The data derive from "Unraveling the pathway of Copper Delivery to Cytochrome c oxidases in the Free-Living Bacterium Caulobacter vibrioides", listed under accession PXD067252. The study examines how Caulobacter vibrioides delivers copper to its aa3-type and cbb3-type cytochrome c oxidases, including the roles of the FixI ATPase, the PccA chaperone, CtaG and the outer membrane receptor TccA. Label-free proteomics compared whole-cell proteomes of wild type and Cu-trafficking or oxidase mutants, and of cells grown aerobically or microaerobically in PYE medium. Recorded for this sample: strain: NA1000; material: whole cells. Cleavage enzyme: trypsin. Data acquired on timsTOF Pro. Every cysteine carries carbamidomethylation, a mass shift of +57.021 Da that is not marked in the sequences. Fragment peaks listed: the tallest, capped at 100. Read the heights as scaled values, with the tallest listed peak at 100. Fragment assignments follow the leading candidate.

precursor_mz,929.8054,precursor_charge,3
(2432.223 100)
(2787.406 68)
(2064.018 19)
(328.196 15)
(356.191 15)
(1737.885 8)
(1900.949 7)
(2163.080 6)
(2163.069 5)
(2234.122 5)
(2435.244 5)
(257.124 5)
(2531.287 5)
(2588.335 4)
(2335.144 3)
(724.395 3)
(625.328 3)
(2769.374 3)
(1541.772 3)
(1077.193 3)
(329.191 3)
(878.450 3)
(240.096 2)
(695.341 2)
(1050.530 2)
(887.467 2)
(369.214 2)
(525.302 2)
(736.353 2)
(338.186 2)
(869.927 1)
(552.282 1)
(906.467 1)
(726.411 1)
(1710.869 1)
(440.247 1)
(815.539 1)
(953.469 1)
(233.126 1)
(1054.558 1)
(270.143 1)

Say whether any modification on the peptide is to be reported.
No, nothing to report.

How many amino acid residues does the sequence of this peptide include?
25 residues long.

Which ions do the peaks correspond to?
878.450 is y7, 1541.772 is y13, 1737.885 is y15 +PV, 1900.949 is y16 +Y, 2064.018 is y17 +Y, 2163.080 is y18 +V, 2234.122 is y19 +A, 2335.144 is y20 +T, 2432.223 is y21 +P, 2531.287 is y22 +V, 2588.335 is y23 +G, 257.124 is b3 +AQG, 356.191 is b4 +V, 625.328 is b7 +PTA, 724.395 is b8 +V, 887.467 is b9 +Y, 1050.530 is b10 +Y, 1710.869 is b16, 240.096 is b3-17, 338.186 is b4-18, 328.196 is a4, 2787.406 is prec, 270.143 is PTA internal, 369.214 is VPTA internal, 695.341 is PTAVYY internal

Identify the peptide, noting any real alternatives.
  AQGVPTAVYYPVPMHVQAPYAQFPR (firm, 99%)